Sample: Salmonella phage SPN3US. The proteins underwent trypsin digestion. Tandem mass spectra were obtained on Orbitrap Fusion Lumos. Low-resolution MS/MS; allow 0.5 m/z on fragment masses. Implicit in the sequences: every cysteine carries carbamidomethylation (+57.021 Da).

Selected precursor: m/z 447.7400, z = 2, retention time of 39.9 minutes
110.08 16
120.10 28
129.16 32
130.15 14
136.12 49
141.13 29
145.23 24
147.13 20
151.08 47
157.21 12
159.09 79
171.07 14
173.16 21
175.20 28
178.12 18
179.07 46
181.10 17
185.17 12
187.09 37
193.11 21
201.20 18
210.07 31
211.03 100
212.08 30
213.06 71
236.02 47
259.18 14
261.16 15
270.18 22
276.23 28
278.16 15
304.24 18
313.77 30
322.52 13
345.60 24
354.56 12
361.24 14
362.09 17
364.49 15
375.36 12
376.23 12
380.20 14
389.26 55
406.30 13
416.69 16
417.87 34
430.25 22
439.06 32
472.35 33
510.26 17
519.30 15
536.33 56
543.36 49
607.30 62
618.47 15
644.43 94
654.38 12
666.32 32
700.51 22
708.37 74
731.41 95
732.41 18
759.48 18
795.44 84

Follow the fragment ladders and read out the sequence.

For the precursor at m/z 447.7400 in charge state 2+, the neutral mass is 893.465 Da.

y ions: C-terminus first, starting mass water plus a proton (19.018):
y1 175.20: +156.18 = R
y2 276.23: +101.03 = T
y3 389.26: +113.03 = L/I
y4 536.33: +147.07 = perhaps F, or M(+15.99)
y5 607.30: +70.97 = A
y6 708.37: +101.07 = T
y7 795.44: +87.07 = S
Last y ion to MH+: 99.03 = V

Sequence with mass gaps: VSTA[147.07]LTR. Read L as L or I.

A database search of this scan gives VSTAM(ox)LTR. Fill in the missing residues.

Gap 147.07 -> M(ox) (147.035)
The peptide's calculated mass is 893.464 Da.

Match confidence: secure, 99%
Matched peaks:
y1-H2O 157.21
a2 159.09
y1 175.20
b2 187.09
y2-NH3 259.18
b3-H2O 270.18
y2 276.23
y5(2+) 304.24
y3 389.26
precursor-H2O(2+) 439.06
y4-NH3 519.30
y4 536.33
y5 607.30
y6 708.37
y7 795.44